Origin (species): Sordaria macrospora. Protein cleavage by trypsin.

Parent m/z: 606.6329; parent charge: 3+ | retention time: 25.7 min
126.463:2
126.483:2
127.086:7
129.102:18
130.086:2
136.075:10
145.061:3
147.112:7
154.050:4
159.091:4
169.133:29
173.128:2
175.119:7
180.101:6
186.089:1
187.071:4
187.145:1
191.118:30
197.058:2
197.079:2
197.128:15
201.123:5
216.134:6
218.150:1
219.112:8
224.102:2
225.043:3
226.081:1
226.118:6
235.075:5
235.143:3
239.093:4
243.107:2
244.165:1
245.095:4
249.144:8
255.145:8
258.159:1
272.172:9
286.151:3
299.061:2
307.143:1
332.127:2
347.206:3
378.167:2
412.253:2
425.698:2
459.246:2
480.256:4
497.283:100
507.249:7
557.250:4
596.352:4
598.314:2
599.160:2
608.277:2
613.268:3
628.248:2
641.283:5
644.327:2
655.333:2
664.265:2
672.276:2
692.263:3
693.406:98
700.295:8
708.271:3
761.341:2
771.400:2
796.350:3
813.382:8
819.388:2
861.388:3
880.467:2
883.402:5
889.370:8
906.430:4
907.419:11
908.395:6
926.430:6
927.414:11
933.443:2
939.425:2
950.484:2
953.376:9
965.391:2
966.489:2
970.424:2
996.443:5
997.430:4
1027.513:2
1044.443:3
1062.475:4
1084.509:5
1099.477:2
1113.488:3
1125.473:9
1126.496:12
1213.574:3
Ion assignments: {"175.119": "y1", "272.172": "y2", "497.283": "y4", "249.144": "y4^2", "596.352": "y5", "693.406": "y6", "347.206": "y6^2", "966.489": "y9", "219.112": "b2", "939.425": "b9", "996.443": "b10", "1125.473": "b11", "255.145": "y2-NH3", "480.256": "y4-NH3", "813.382": "b16-H2O^2", "191.118": "a2", "145.061": "int(SG)", "169.133": "int(PV-CO)", "187.071": "int(GE)", "197.128": "int(PV)", "216.134": "int(SK)", "226.118": "int(PQ)", "235.075": "int(M(+15.99)S)", "245.095": "int(PM(+15.99))", "332.127": "int(PM(+15.99)S)"}
Best match: AFSKPM(+15.99)SSSGEPVPQPR [near certain, 99%]
Monoisotopic mass: 1816.8778 Da; Explained intensity: 58%; Bond coverage: 9 of 16; Protein match: nicotinate phosphoribosyltransferase (SMACR_01330, A0A8S8ZW58); Location: 286-302; Species: Sordaria macrospora; Residues the ladder does not order: A1-F2, S3-S8, P14-Q15